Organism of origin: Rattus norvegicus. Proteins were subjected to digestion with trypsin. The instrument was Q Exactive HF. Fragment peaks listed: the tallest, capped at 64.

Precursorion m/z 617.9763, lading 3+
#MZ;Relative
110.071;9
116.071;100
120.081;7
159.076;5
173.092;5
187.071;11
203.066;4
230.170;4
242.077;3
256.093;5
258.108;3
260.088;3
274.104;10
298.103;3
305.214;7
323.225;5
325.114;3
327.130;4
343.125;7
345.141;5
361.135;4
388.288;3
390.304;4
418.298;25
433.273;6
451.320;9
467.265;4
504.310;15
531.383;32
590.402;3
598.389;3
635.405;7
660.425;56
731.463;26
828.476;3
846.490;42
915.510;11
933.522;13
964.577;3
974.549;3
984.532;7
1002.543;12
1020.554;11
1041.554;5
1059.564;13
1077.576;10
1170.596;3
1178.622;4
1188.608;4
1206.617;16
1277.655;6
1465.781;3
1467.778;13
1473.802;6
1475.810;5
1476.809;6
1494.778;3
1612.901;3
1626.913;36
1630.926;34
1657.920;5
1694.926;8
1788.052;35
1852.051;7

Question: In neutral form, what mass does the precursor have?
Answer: Applying (m/z − 1.00728) × 3 yields 1850.907 Da.

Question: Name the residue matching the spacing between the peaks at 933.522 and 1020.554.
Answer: Observed 87.032, residue mass 87.032, matched to serine (S).

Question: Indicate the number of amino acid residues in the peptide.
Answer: 16 residues long.

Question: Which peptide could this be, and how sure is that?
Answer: (tmtpro)-LLEADSSGEATGDSVP
Chance of being right: 0.99

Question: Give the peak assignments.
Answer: y1 = 116.071, internal-TG = 159.076, internal-AT = 173.092, internal-AD = 187.071, internal-DS = 203.066, internal-GDS-H2O = 242.077, internal-ADS-H2O = 256.093, internal-GEA = 258.108, internal-GDS = 260.088, internal-ADS = 274.104, tag ion = 305.214, internal-SGEA = 345.141, internal-ADSS = 361.135, a1 = 390.304, b1 = 418.298, b2 = 531.383, b3 = 660.425, b4 = 731.463, b5-H2O = 828.476, b5 = 846.490, b6-H2O = 915.510, b6 = 933.522, b7-H2O = 1002.543, b7 = 1020.554, b8-H2O = 1059.564, b8 = 1077.576, a9 = 1178.622, b9-H2O = 1188.608, b9 = 1206.617, b10 = 1277.655

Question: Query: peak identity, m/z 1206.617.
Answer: The ion at m/z 1206.617 is b9, corresponding to the first 9 residues (LLEADSSGE), charge 1+.